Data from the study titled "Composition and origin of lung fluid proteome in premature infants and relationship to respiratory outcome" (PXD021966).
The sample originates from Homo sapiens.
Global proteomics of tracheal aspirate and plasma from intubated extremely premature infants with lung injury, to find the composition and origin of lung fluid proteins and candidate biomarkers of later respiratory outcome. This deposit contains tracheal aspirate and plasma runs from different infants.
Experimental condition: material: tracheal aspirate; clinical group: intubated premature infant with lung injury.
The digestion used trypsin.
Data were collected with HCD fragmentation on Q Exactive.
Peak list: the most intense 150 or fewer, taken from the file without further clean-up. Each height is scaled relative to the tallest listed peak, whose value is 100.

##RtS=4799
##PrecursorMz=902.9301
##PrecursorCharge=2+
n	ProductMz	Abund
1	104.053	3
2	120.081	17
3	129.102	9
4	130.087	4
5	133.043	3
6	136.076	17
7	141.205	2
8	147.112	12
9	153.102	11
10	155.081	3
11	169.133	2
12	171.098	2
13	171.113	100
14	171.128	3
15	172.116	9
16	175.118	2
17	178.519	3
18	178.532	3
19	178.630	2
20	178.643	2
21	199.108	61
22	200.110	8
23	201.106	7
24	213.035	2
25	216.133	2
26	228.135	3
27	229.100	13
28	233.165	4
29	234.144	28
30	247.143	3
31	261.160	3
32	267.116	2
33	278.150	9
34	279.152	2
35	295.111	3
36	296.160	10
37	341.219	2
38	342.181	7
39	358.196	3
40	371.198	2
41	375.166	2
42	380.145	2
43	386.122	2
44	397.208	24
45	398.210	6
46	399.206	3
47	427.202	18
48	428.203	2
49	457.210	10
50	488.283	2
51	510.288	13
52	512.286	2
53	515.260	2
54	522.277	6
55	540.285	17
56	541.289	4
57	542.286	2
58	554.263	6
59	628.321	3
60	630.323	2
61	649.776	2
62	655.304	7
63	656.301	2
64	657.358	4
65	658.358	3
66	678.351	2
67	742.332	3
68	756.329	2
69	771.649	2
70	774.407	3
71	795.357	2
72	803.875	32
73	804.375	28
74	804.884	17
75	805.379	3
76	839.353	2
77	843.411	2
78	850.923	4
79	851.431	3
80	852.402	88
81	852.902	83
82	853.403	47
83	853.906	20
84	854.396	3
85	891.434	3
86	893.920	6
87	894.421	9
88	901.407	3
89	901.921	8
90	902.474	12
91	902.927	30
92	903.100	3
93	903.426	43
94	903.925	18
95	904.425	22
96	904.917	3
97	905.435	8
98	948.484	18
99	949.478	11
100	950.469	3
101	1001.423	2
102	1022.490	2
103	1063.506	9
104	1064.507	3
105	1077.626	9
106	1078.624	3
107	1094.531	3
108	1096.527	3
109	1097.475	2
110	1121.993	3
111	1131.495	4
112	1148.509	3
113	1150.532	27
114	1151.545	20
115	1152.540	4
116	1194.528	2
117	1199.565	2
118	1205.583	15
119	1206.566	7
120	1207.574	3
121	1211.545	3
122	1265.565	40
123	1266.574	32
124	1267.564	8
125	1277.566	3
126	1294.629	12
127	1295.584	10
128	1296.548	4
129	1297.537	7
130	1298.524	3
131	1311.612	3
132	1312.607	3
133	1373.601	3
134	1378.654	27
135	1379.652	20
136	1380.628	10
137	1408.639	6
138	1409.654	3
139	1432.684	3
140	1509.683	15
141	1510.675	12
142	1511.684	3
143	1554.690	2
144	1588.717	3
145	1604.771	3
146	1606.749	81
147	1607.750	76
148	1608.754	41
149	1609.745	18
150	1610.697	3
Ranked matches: {"TPPMLDSDGSFFLYSK": 0.99}
Mods: none | Molecular formula: C83H121N17O26S | Precursor error: +3.7 ppm | Matched intensity: 81% | Cleavages seen: 14 of 15 | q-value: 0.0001 | Termini: one end was not made by the enzyme | Order taken from the database: G9-S10
Fragment matches: imm(M) 104.053; imm(F) 120.081; y1-18 129.102; y1-17 130.087; imm(Y) 136.076; y1 147.112; a2 171.113; a2 isotope 172.116; b2 199.108; b2 isotope 200.110; int. PM-28 201.106; y2-18 216.133; int. PM 229.100; int. FL-28 233.165; y2 234.144; int. FL 261.160; b3-18 278.150; b3-18 isotope 279.152; b3 296.160; int. PML 342.181; y3 397.208; y3 isotope 398.210; a4 399.206; b4 427.202; b4 isotope 428.203; int. PMLD 457.210; y4 510.288; a5 512.286; b5-18 522.277; b5 540.285; b5 isotope 541.289; int. PPMLD 554.263; b6 655.304; y5 657.358; y5 isotope 658.358; b7 742.332; y14-17^2+ 795.357; y14^2+ 803.875; y14^2+ isotope 804.375; b8-18 839.353; y15^2+ 852.402; y15^2+ isotope 852.902; y15^2+ 2nd isotope 853.403; y15^2+ 3rd isotope 853.906; prec-18^2+ 893.920; prec-17^2+ 894.421; prec^2+ 902.927; prec^2+ isotope 903.426; prec^2+ 2nd isotope 903.925; prec^2+ 3rd isotope 904.425; y8 948.484; b10 1001.423; y9 1063.506; y9 isotope 1064.507; b11 1148.509; y10 1150.532; y10 isotope 1151.545; y10 2nd isotope 1152.540; y11 1265.565; y11 isotope 1266.574; b12-18 1277.566; y12 1378.654; y12 isotope 1379.652; b13 1408.639; b13 isotope 1409.654; y13 1509.683; y13 isotope 1510.675; y13 2nd isotope 1511.684; y14-18 1588.717; y14 1606.749; y14 isotope 1607.750; y14 2nd isotope 1608.754; y14 3rd isotope 1609.745